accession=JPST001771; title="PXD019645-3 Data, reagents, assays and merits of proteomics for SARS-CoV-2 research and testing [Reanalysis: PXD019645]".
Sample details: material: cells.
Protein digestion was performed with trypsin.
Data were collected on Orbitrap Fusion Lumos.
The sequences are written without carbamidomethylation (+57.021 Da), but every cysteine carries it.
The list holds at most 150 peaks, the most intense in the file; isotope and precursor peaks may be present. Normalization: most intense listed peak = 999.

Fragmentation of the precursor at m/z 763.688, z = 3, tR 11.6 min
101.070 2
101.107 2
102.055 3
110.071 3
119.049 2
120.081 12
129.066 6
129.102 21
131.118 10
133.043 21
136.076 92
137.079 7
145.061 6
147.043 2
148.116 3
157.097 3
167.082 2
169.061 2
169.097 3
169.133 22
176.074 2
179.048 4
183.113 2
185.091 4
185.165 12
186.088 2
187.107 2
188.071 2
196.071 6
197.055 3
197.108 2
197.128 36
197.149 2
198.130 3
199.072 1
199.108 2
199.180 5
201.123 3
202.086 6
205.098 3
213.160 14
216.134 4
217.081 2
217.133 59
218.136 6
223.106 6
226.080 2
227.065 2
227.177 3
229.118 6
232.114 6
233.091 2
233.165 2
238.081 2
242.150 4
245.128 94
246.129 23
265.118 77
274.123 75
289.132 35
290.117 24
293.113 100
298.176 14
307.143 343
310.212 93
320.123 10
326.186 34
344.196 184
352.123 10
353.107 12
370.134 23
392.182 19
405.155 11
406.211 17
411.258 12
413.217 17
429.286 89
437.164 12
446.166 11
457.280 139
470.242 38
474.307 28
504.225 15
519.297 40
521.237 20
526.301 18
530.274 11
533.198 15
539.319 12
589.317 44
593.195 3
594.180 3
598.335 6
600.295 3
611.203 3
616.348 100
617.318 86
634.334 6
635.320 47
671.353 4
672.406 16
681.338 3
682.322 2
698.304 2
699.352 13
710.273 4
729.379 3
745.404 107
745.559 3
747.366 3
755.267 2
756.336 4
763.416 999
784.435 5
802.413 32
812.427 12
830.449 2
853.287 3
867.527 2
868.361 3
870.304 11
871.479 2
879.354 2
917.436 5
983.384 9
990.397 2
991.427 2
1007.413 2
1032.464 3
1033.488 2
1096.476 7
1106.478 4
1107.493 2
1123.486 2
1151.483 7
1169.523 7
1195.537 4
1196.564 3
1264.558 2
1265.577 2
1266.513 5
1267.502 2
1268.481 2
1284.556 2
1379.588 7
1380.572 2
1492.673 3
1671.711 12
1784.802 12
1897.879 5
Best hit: YEVLLCVQDHDDPAIDVCK (very high, 99%)
Molecular formula: C98H153N25O34S2
Calculated monoisotopic mass: 2288.0453 Da
Backbone bonds with an ion: 13 of 18
Precursor neutral mass: 2288.042 Da
Fragment assignments: 101.07 [immonium Q], 101.11 [immonium K], 102.06 [immonium E], 110.07 [immonium H], 129.10 [y(1)-H2O+], 133.04 [immonium C(cam)], 136.08 [immonium Y], 137.08 [immonium Y isotope], 265.12 [a(2)+], 289.13 [y(2)-H2O+], 290.12 [y(2)-NH3+], 293.11 [b(2)+], 307.14 [y(2)+], 392.18 [b(3)+], 406.21 [y(3)+], 521.24 [y(4)+], 756.34 [y(13)++], 802.41 [y(7)+], 917.44 [y(8)+], 1032.46 [y(9)+], 1169.52 [y(10)+], 1284.56 [y(11)+], 1671.71 [y(14)+], 1784.80 [y(15)+], 1897.88 [y(16)+]